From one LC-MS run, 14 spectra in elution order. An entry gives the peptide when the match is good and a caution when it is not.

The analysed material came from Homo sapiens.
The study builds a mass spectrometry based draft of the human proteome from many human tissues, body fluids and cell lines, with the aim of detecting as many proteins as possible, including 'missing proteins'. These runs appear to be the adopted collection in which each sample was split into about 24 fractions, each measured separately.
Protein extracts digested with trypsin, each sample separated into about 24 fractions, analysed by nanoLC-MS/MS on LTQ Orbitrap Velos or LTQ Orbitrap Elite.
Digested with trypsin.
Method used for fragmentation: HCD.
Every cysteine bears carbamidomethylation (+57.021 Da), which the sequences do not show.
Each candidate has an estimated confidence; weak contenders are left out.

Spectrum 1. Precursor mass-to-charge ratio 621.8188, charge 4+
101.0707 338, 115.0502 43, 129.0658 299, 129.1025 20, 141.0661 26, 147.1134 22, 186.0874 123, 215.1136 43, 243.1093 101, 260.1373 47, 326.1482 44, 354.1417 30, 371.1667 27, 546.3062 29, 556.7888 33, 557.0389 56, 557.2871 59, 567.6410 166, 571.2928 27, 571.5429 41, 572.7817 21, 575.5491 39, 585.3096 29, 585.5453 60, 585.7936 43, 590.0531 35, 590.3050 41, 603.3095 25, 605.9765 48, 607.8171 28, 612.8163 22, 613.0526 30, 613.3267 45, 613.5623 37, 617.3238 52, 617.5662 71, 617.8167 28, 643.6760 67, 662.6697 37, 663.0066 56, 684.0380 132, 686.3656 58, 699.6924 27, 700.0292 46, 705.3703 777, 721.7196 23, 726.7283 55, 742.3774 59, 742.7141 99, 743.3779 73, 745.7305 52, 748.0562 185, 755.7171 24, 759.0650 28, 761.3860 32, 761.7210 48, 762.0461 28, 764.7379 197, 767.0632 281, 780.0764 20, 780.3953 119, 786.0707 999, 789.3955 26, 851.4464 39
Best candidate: GAGGQGQLDVRM[+15.9949]TSPSRRPIPCK
Confidence in the match: 0.90
Calculated monoisotopic mass: 2483.2485 Da
Bonds covered: 9 of 22
From protein: Filamin-C (FLNC, Q14315)
Precursor neutral mass: 2483.246 Da
Fragment annotation: y21+++ 786.0707; y18+++ 705.3703; a2 101.0707; b2 129.0658; y20+++ 767.0632; y19+++ 748.0562; y14+++ 567.6410; b3 186.0874; b4 243.1093; p-NH3++++ 617.5662; y16+++ 643.6760; y17+++ 686.3656; y15+++ 605.9765; a4 215.1136; int. GG 115.0502; y20++++ 575.5491; b5-NH3 354.1417; p-NH3++++ 13C 617.8167; b5 371.1667; y1 147.1134; y1-H2O 129.1025

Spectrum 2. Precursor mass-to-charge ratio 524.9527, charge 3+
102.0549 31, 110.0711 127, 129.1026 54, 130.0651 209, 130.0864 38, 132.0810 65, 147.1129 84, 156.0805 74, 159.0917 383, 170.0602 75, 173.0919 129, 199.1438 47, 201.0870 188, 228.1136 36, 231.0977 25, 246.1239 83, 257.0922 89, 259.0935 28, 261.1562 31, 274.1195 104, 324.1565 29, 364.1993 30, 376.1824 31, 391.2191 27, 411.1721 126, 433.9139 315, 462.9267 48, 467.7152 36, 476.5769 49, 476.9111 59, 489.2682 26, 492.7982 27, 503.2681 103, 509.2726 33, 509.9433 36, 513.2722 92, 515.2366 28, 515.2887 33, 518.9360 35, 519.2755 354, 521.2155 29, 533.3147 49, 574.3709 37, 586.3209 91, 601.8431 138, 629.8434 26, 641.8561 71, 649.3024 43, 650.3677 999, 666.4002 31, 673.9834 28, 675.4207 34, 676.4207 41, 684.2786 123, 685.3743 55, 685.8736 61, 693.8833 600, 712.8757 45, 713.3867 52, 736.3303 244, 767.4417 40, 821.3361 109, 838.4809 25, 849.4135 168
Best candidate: WSPHRAATSYRLK
Confidence in the match: 0.99
Calculated monoisotopic mass: 1571.8321 Da
Bonds covered: 8 of 12
From protein: Collagen alpha-1(XII) chain (COL12A1, Q99715)
Precursor neutral mass: 1571.836 Da
Fragment annotation: y11++ 650.3677; y12++ 693.8833; imm W 159.0917; p-NH3+++ 519.2755; y11+++ 433.9139; y10++ 601.8431; int. AT 173.0919; imm H 110.0711; b2 274.1195; y1 147.1129; a2 246.1239; y11-NH3++ 641.8561; y12-NH3++ 13C 685.8736; y12-NH3++ 685.3743; y1-H2O 129.1026; y9++ 533.3147; y12+++ 462.9267; y6 767.4417; y1-NH3 130.0864; y5 666.4002; b5-NH3++ 324.1565; int. PHR 391.2191; y7 838.4809

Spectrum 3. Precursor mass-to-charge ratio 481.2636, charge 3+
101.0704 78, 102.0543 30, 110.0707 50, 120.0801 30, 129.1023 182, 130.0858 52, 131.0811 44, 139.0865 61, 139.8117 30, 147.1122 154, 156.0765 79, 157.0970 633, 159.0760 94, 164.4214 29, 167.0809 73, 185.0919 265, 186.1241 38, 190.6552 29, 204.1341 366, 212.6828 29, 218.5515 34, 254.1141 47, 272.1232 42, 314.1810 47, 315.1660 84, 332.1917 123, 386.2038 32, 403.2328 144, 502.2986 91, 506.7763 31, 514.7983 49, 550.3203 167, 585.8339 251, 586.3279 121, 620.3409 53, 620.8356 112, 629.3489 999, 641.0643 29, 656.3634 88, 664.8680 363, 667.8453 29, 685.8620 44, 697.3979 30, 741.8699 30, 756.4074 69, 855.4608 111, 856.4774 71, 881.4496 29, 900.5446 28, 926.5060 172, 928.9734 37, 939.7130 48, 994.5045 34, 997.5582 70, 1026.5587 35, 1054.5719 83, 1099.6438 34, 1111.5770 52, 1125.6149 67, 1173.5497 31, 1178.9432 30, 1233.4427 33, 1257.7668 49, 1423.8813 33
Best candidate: [+42.0106]-AASAAQRELVAQGK
Confidence in the match: 0.99
Calculated monoisotopic mass: 1440.7685 Da
Bonds covered: 10 of 13
From protein: Talin-1 (TLN1, Q9Y490)
Precursor neutral mass: 1440.769 Da
Fragment annotation: y12++ 629.3489; a2 157.0970; y2 204.1341; y13++ 664.8680; b2 185.0919; y11++ 585.8339; y1-H2O 129.1023; y10++ 550.3203; y1 147.1122; y4 403.2328; y3 332.1917; y12-NH3++ 620.8356; int. AS 159.0760; y5 502.2986; y13-NH3++ 656.3634; y3-NH3 315.1660; imm Q 101.0704; b2-H2O 167.0809; y12-H2O++ 620.3409; y1-NH3 130.0858; y9++ 514.7983; y3-H2O 314.1810; b3-H2O 254.1141; int. AS-CO 131.0811; b3 272.1232; y2-H2O 186.1241; y10 1099.6438; y4-NH3 386.2038; imm E 102.0543

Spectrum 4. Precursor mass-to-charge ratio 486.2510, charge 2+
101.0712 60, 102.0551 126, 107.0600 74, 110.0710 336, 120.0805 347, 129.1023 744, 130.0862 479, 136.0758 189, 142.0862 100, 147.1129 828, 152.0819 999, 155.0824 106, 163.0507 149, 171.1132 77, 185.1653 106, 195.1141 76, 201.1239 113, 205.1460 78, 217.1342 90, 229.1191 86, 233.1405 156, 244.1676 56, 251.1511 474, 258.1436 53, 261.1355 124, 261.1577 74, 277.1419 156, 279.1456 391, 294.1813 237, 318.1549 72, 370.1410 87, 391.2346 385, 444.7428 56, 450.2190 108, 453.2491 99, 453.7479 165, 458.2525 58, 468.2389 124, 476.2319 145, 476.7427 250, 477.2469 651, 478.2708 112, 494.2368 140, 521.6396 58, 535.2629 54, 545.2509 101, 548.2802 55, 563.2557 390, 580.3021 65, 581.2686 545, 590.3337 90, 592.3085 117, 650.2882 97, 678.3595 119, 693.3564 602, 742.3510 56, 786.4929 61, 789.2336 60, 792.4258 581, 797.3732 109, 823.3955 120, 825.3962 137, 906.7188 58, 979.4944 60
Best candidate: [+42.0106]-HVTNSPFK
Confidence in the match: 0.99
Calculated monoisotopic mass: 970.4872 Da
Bonds covered: 7 of 7
From protein: Filamin-C (FLNC, Q14315)
Precursor neutral mass: 970.487 Da
Fragment annotation: a1 152.0819; y1 147.1129; y1-H2O 129.1023; p-H2O++ 477.2469; y6 693.3564; y7 792.4258; b5 581.2686; y1-NH3 130.0862; a2 251.1511; b2 279.1456; b5-H2O 563.2557; y3 391.2346; imm F 120.0805; imm H 110.0710; y2 294.1813; b4 494.2368; b7 825.3962; b2-H2O 261.1355; y5 592.3085; int. VT 201.1239; y4 478.2708

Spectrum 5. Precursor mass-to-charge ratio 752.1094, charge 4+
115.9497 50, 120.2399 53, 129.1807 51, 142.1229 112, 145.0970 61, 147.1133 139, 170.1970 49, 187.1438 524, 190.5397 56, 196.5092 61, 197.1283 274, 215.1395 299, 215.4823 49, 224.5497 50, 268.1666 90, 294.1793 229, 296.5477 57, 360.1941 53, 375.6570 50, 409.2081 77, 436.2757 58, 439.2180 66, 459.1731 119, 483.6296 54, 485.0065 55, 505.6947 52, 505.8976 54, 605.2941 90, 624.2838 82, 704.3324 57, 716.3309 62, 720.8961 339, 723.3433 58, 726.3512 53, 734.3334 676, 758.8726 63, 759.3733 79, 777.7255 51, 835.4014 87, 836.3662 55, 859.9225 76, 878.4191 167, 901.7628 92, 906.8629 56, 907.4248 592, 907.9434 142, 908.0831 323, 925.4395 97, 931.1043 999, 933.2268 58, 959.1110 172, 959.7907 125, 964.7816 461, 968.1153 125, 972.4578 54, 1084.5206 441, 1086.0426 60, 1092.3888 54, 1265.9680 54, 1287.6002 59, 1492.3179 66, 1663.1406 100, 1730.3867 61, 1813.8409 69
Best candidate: LTASEQAHPQEPAESAHEPRLSAEYEK
Confidence in the match: 0.90
Calculated monoisotopic mass: 3004.4163 Da
Bonds covered: 9 of 26
From protein: A-kinase anchor protein 12 (AKAP12, Q02952)
Precursor neutral mass: 3004.408 Da
Fragment annotation: y25+++ 931.1043; y16++ 907.4248; a2 187.1438; y26+++ 964.7816; y19++ 1084.5206; b2 215.1395; b2-H2O 197.1283; y23+++ 878.4191; y1 147.1133; y16+++ 605.2941; b3-H2O 268.1666; y22+++ 835.4014; y13++ 13C 759.3733; y16 1813.8409; y3 439.2180; y13++ 758.8726; y19+++ 723.3433

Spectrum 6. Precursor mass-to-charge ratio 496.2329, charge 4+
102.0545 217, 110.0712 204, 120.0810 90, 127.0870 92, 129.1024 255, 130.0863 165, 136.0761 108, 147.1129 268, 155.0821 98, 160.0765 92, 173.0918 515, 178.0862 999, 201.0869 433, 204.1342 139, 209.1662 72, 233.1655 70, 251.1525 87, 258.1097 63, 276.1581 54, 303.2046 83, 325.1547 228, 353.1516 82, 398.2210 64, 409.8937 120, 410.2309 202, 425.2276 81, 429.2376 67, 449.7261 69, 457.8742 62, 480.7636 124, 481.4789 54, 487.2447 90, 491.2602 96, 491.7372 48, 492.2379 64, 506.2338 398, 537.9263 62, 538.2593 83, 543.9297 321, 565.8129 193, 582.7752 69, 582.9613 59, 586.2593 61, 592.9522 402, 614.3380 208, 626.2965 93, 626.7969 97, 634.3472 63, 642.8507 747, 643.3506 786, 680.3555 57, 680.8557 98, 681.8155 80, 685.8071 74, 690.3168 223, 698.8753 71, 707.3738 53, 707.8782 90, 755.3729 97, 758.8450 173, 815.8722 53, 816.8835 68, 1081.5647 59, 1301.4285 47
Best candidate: [+42.0106]-YFLHQSHEEREHAEK
Confidence in the match: 0.99
Calculated monoisotopic mass: 1980.9078 Da
Bonds covered: 9 of 14
From protein: Ferritin heavy chain (FTH1, P02794)
Precursor neutral mass: 1980.902 Da
Fragment annotation: a1 178.0862; y14+++ 592.9522; y12+++ 506.2338; y13+++ 543.9297; y1 147.1129; y1-H2O 129.1024; a2 325.1547; y11++ 690.3168; imm E 102.0545; imm H 110.0712; y12++ 758.8450; y1-NH3 130.0863; imm Y 136.0761; y10++ 13C 626.7969; y10++ 626.2965; imm F 120.0810; b2 353.1516; y11-NH3++ 681.8155; y9++ 582.7752; y7++ 449.7261; int. FLH 398.2210; y2 276.1581; p-H2O++++ 491.7372

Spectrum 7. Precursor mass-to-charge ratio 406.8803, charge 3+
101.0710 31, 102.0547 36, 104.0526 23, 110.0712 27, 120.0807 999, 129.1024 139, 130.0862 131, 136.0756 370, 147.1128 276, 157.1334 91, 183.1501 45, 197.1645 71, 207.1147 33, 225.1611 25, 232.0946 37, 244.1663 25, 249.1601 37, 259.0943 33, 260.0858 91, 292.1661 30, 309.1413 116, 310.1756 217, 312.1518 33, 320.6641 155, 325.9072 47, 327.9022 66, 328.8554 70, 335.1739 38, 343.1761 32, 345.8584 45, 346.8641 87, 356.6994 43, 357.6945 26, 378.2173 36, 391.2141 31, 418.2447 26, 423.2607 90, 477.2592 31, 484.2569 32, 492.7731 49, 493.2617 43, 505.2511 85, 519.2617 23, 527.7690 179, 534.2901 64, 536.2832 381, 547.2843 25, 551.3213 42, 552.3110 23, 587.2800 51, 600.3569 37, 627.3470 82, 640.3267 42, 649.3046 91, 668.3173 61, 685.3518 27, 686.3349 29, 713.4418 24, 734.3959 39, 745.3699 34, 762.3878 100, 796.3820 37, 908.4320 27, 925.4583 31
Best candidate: FSRNYQLYK
Confidence in the match: 0.99
Calculated monoisotopic mass: 1217.6193 Da
Bonds covered: 8 of 8
From protein: Apolipoprotein B-100 (APOB, P04114)
Precursor neutral mass: 1217.619 Da
Fragment annotation: imm F 120.0807; y8++ 536.2832; imm Y 136.0756; y1 147.1128; y2 310.1756; y1-H2O 129.1024; y1-NH3 130.0862; y3 423.2607; b4 505.2511; y4-NH3 534.2901; b5 668.3173; y7++ 492.7731; y4 551.3213; b6 796.3820; a2 207.1147; y7-NH3++ 484.2569; imm Q 101.0710; b3 391.2141; a4 477.2592; y2-H2O 292.1661; y5++ 357.6945

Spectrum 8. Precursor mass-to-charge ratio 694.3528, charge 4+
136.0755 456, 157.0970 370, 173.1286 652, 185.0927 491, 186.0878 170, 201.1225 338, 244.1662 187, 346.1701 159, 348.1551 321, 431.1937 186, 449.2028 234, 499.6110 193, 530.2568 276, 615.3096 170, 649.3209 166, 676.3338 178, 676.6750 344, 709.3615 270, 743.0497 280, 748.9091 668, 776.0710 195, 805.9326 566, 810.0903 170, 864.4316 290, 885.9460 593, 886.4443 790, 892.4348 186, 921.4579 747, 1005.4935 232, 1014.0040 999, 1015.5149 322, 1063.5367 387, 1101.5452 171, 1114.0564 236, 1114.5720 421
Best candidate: SPYTVTVGQACNPSACRAVGRGLQPK
Confidence in the match: 0.90
Calculated monoisotopic mass: 2773.3752 Da
Bonds covered: 11 of 25
From protein: Filamin-A (FLNA, P21333)
Precursor neutral mass: 2773.382 Da
Fragment annotation: y19++ 1014.0040; y16++ 13C 886.4443; y17++ 921.4579; y14++ 748.9091; int. TV-CO 173.1286; y16++ 885.9460; y15++ 805.9326; b2 185.0927; imm Y 136.0755; y20++ 1063.5367; a2 157.0970; int. TV 201.1225; b3 348.1551; y21+++ 743.0497; b5-H2O 530.2568; y20+++ 709.3615; y21++ 1114.0564; b4 449.2028; y19-NH3++ 1005.4935; y22+++ 776.0710; y14+++ 499.6110; y2 244.1662; b4-H2O 431.1937; y19+++ 676.3338; int. GQ 186.0878; b6 649.3209

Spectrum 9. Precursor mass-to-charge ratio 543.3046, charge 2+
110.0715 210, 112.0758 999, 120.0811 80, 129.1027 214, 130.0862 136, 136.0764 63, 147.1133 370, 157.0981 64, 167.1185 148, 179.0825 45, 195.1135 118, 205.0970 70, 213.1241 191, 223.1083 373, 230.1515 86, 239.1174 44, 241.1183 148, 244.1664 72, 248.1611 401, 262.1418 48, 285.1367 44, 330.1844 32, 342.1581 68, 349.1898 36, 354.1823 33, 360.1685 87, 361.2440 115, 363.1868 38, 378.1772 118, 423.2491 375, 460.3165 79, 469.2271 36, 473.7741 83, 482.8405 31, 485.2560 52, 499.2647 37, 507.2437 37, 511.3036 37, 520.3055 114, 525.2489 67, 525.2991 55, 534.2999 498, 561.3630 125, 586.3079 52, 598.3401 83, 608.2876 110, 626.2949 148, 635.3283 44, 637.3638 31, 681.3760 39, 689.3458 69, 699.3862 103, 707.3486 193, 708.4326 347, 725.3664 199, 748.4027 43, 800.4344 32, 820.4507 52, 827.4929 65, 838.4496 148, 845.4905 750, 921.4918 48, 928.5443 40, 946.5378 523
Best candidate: [+42.0106]-PTHFTVLTK
Confidence in the match: 0.99
Calculated monoisotopic mass: 1084.5917 Da
Bonds covered: 8 of 8
From protein: Filamin-C (FLNC, Q14315)
Precursor neutral mass: 1084.595 Da
Fragment annotation: a1 112.0758; y7 845.4905; y8 946.5378; p-H2O++ 534.2999; y2 248.1611; y7++ 423.2491; b2-H2O 223.1083; y1 147.1133; y6 708.4326; y1-H2O 129.1027; imm H 110.0715; b6 725.3664; b6-H2O 707.3486; a2 213.1241; b2 241.1183; b5 626.2949; b7 838.4496; y1-NH3 130.0862; y5 561.3630; b3 378.1772; y3 361.2440; b5-H2O 608.2876; b3-H2O 360.1685; y2-H2O 230.1515; y8++ 473.7741; imm F 120.0811; y4 460.3165; b4 525.2489; int. HFTV 485.2560; b8-H2O 921.4918; int. HF 285.1367; b6++ 363.1868; b6-H2O++ 354.1823

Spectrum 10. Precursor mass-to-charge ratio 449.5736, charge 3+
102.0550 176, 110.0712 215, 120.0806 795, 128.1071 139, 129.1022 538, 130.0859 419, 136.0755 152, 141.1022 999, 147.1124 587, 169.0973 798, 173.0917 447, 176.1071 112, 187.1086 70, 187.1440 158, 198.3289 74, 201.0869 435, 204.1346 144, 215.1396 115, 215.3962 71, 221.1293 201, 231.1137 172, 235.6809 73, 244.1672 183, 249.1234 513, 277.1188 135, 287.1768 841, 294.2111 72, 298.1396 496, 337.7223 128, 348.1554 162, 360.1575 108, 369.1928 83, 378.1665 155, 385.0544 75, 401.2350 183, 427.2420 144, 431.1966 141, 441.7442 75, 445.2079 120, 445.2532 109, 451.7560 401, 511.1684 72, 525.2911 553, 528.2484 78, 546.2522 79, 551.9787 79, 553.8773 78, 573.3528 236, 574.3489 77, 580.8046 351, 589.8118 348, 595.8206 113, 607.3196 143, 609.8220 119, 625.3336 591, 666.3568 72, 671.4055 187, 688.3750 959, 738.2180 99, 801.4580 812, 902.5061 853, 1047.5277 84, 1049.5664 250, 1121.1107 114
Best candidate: PAEFTIDARAAGK
Confidence in the match: 0.99
Calculated monoisotopic mass: 1345.6990 Da
Bonds covered: 9 of 12
From protein: Filamin-C (FLNC, Q14315)
Precursor neutral mass: 1345.699 Da
Fragment annotation: a2 141.1022; y7 688.3750; y9 902.5061; y6++ 287.1768; y8 801.4580; b2 169.0973; imm F 120.0806; y12++ 625.3336; y1 147.1124; y10++ 525.2911; y1-H2O 129.1022; int. FT 249.1234; b3 298.1396; int. AE-CO 173.0917; int. AE 201.0869; y1-NH3 130.0859; y9++ 451.7560; y11-H2O++ 580.8046; y11++ 589.8118; y10 1049.5664; y6 573.3528; int. FT-CO 221.1293; y8++ 401.2350; imm E 102.0550; int. FT-H2O 231.1137; int. AEF 348.1554; int. TI-CO 187.1440; int. EFT 378.1665; y2 204.1346; int. EF 277.1188; b4 445.2079; int. TI 215.1396; int. EFT-H2O 360.1575; b5 546.2522; b5-H2O 528.2484; y2-NH3 187.1086

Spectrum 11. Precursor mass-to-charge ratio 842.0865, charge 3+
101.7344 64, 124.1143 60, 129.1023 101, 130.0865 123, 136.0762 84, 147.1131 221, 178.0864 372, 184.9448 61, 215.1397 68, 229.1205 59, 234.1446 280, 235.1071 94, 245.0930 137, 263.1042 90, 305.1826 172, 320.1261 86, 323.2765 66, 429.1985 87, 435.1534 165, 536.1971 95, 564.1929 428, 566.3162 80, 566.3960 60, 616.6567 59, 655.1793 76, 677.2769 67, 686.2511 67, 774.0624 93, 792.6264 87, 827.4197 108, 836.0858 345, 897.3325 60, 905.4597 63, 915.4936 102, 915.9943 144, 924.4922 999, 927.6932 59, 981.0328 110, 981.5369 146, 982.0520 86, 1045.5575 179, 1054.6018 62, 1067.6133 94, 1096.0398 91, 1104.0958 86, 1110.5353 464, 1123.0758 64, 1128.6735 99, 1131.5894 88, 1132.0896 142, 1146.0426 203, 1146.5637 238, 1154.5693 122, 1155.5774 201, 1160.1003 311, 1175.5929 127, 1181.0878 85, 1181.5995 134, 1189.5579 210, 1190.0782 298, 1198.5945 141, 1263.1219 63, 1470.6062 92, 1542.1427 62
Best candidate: [+42.0106]-YGGDEIPFSPYRVRAVPTGDASK
Confidence in the match: 0.90
Calculated monoisotopic mass: 2523.2394 Da
Bonds covered: 9 of 22
From protein: Filamin-A (FLNA, P21333)
Precursor neutral mass: 2523.238 Da
Fragment annotation: y17++ 924.4922; b20++ 1110.5353; b5 564.1929; a1 178.0864; p-H2O+++ 836.0858; y22++ 1160.1003; y2 234.1446; y1 147.1131; b22++ 1189.5579; b21++ 1146.0426; y19++ 1045.5575; y3 305.1826; b4 435.1534; y18++ 13C 981.5369; y17-NH3++ 915.9943; y21++ 13C 1132.0896; b2-H2O 245.0930; y1-NH3 130.0865; y18++ 981.0328; y9-H2O 827.4197; y17-H2O++ 915.4936; y1-H2O 129.1023; a5 536.1971; a2 235.1071; b2 263.1042; y21++ 1131.5894; b3 320.1261; imm Y 136.0762; b6 677.2769; y21-NH3++ 1123.0758

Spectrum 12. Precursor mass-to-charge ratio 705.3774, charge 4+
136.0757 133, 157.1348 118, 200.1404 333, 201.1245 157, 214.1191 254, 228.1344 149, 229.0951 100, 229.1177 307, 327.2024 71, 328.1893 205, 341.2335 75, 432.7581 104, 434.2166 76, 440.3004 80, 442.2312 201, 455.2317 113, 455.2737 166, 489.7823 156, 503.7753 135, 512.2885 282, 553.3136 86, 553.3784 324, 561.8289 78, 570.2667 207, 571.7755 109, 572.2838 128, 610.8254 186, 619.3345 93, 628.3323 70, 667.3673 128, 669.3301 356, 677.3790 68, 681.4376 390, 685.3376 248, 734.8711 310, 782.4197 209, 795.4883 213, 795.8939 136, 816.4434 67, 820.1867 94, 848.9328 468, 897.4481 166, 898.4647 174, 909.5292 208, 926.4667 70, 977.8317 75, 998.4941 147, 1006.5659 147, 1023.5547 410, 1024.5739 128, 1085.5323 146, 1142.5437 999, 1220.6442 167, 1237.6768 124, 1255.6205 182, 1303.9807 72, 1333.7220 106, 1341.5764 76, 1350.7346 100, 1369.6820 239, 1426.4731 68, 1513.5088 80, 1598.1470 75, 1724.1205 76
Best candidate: ALRVLQNNNVDLVNIGSTDIVDGNHK
Confidence in the match: 0.99
Calculated monoisotopic mass: 2817.4733 Da
Bonds covered: 20 of 25
From protein: Dystrophin (DMD, P11532)
Precursor neutral mass: 2817.480 Da
Fragment annotation: y11 1142.5437; y16++ 848.9328; b9 1023.5547; b6 681.4376; y6 669.3301; int. NI-CO 200.1404; b5 553.3784; y14++ 734.8711; int. DL 229.1177; b9++ 512.2885; int. NV 214.1191; y13++ 685.3376; y13 1369.6820; b7 795.4883; y7 782.4197; b8 909.5292; y5 570.2667; int. VDL 328.1893; int. NVDL 442.2312; b11-NH3++ 610.8254; y12 1255.6205; y17++ 898.4647; b11-NH3 1220.6442; b8++ 455.2737; y8 897.4481; int. DL-CO 201.1245; int. NI 228.1344; y9 998.4941; y10 1085.5323; b9-NH3++ 503.7753; b12-NH3++ 667.3673; b11 1237.6768; a2 157.1348; y4 455.2317; y11++ 571.7755; b12-NH3 1333.7220; int. NN 229.0951; b12 1350.7346; b11++ 619.3345; b10-NH3++ 553.3136; b4 440.3004; b10++ 561.8289; b3 341.2335; int. LVN 327.2024

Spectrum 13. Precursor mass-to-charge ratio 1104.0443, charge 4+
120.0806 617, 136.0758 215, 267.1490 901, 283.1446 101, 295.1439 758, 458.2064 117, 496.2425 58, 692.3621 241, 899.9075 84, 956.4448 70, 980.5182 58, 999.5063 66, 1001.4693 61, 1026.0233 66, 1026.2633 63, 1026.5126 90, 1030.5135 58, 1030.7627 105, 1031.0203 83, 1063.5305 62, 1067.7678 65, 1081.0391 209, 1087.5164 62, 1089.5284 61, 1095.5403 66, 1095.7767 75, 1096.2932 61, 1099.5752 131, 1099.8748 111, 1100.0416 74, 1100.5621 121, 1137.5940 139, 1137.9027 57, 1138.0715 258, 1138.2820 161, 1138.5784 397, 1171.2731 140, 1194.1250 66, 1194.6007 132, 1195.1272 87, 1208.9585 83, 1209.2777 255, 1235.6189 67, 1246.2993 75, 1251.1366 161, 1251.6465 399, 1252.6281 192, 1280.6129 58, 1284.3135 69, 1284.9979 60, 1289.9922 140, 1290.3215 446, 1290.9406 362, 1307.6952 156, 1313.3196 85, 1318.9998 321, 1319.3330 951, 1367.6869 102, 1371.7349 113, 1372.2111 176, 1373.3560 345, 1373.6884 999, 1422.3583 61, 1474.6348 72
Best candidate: FFYSDQNVDSRDPVQLNLLYVQARDDILNGSHPVSFDK isolated at M+1
Confidence in the match: 0.70
Other possibilities: FFYSDQNVDSRDPVQ[+0.9840]LNLLYVQARDDILNGSHPVSFDK - 0.10; FFYSDQNVDSRDPVQLN[+0.9840]LLYVQARDDILNGSHPVSFDK - 0.05
From protein: Talin-1 (TLN1, Q9Y490)
Precursor neutral mass: 4412.148 Da (M+1 peak)
Fragment annotation, assuming the first: y36+++ 13C 1373.6884; y35+++ 13C 1319.3330; a2 267.1490; b2 295.1439; imm F 120.0806; y34+++ 13C 1290.3215; y33+++ 1251.6465; y36+++ 1373.3560; y35+++ 1318.9998; y6 692.3621; imm Y 136.0758; y19++ 1081.0391; y22++ 1251.1366; y23++ 1307.6952; y34+++ 1289.9922; y20++ 1137.5940; y29+++ 1099.5752; b3 458.2064; y24++ 1371.7349; b15++ 899.9075; y32+++ 1208.9585; b12 1474.6348; b16++ 956.4448; y21++ 1194.1250; y18++ 999.5063; y10 1087.5164; y37+++ 1422.3583; y4 496.2425; y30+++ 1137.9027

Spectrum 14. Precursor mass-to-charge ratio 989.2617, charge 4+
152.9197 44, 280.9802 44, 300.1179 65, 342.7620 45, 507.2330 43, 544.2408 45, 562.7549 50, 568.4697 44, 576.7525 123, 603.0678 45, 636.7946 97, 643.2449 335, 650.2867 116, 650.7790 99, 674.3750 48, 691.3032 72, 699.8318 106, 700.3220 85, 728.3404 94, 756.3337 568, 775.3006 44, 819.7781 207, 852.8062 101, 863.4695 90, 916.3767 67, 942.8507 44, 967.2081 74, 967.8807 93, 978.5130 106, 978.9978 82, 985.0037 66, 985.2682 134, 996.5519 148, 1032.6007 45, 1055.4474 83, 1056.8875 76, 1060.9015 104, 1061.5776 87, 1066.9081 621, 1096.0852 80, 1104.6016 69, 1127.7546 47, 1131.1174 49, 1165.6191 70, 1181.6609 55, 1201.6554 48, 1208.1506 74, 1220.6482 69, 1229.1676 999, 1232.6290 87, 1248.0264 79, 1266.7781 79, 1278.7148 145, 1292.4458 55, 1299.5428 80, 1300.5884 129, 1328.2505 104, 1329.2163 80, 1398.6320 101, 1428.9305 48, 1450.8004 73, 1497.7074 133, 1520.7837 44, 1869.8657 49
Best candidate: FNDEHIPDSPFVVPVASLSDDARRLTVTSLQETGLK
Confidence in the match: 0.60
Other possibilities: other - 0.40
Precursor neutral mass: 3953.018 Da
Fragment annotation: y23++ 1229.1676; y30+++ 1066.9081; b6 756.3337; b5 643.2449; y23+++ 819.7781; y24++ 1278.7148; b13 1497.7074; b10++ 576.7525; b11++ 650.2867; b12++ 699.8318; y25++ 1328.2505; y24+++ 852.8062; b12 1398.6320; a6 728.3404; b9 1055.4474; b11 1299.5428; y27+++ 967.2081; b12-NH3++ 691.3032; y31+++ 1104.6016; y23-NH3++ 1220.6482; p-NH3++++ 985.0037; int. PDS 300.1179; y21++ 1131.1174; int. PDSPF 544.2408